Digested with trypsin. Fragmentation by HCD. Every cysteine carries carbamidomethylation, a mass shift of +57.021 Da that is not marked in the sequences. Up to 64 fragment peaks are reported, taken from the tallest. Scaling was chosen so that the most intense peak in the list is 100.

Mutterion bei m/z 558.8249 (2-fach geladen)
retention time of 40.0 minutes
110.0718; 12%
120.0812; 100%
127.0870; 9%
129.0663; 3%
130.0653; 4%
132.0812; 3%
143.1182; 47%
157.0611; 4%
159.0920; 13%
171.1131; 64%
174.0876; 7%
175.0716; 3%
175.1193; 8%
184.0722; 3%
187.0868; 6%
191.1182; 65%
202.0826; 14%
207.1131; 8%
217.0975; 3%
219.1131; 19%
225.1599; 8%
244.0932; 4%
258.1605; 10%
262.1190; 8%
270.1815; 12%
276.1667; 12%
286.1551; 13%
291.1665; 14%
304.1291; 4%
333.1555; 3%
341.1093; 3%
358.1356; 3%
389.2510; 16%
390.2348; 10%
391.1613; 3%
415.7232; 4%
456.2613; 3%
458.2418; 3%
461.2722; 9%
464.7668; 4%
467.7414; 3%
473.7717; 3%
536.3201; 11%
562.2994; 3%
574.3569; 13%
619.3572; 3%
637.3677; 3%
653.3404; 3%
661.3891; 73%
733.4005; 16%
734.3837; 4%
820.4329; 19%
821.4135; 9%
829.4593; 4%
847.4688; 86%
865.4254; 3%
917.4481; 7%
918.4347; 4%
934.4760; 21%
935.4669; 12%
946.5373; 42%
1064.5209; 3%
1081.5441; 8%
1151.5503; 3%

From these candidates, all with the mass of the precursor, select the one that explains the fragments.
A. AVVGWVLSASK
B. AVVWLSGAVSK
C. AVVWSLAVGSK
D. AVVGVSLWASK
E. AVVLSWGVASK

Select C (AVVWSLAVGSK).

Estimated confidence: very high
Annotated peaks: 143.1182: a2; 159.0920: imm(W); 171.1131: b2; 258.1605: VW-CO internal; 270.1815: b3; 286.1551: VW internal; 291.1665: y3; 390.2348: y4; 415.7232: y8-NH3²⁺; 456.2613: b4; 458.2418: WSLA internal; 461.2722: y5; 464.7668: y9-H2O²⁺; 473.7717: y9²⁺; 574.3569: y6; 661.3891: y7; 829.4593: y8-H2O; 847.4688: y8; 946.5373: y9